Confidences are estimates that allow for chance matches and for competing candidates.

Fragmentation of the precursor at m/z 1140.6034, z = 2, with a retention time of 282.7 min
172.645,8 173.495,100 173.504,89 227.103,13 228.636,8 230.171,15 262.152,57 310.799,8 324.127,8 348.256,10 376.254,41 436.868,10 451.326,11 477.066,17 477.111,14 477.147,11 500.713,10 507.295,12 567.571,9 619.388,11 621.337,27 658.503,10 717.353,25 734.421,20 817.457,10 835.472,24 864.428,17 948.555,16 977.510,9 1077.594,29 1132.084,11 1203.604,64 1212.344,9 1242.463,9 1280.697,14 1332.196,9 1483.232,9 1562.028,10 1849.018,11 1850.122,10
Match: [+304.2071]-AMNLTLEPEIFPAATDSR (prob. 99%)
Chemical formula: C94[13C]7H163N23[15N]2O32S | Calculated monoisotopic mass: 2279.1792 Da | Intensity explained: 48% | From protein: Aminoacylase-1 (Acy1, Q99JW2) | Location: 333-350 | Taxon: Mus musculus | Order taken from the database: P8-E9, P12-D16, S17-R18
Annotation: y2 262.152 | y7 717.353 | y8 864.428 | y9 977.510 | y11 1203.604 | b1 376.254 | b2 507.295 | b3 621.337 | b4 734.421 | b5 835.472 | b6 948.555 | b7 1077.594 | b5-H2O 817.457 | a1 348.256 | precursor-NH3++ 1132.084 | int(EP) 227.103

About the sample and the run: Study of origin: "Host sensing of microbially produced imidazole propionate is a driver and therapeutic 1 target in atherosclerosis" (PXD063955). Taxon: Mus musculus. Digestion protease: trypsin. Spectra from Orbitrap Fusion, fragmentation method HCD.